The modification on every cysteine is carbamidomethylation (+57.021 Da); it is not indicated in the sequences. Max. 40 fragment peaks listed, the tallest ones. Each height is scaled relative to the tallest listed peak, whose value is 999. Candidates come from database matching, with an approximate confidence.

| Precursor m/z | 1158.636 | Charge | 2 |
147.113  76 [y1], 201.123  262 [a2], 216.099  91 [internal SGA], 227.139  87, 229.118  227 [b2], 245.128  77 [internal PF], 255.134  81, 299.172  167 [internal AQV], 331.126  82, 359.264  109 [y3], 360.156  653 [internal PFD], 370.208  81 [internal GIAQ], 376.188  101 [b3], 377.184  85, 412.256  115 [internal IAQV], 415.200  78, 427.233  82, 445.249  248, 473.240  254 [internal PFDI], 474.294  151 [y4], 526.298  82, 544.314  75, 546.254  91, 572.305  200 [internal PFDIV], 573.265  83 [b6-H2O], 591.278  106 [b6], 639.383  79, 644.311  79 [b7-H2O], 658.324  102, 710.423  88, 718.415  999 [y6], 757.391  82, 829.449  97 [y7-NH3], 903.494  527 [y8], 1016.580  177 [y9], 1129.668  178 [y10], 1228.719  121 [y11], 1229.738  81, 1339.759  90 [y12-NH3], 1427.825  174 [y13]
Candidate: DLFSGAAGGIAQVLIGQPFDIVK (confident)
Modifications: none
Formula: C107H170N26O31
Share of listed intensity explained: 78%
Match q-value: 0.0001
Protein's organism: Madurella mycetomatis
Measured neutral mass: 2315.257 Da
Stretches of unproven order: D1-L2, S4-A6, A7-I10, A11-Q12, G16-Q17, P18-F19, I21-V22

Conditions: Taxonomy: Madurella mycetomatis. Mycelia grown 7 days in iron-deplete medium, ground in liquid nitrogen, SDS lysis, FASP tryptic digest; 250 ng peptides on Dionex RSLCnano with Q Exactive, 2 h 13 min gradient, Top15 DDA; Proteome Discoverer search. Cleaved with trypsin. Instrument = Q Exactive; fragmentation = HCD.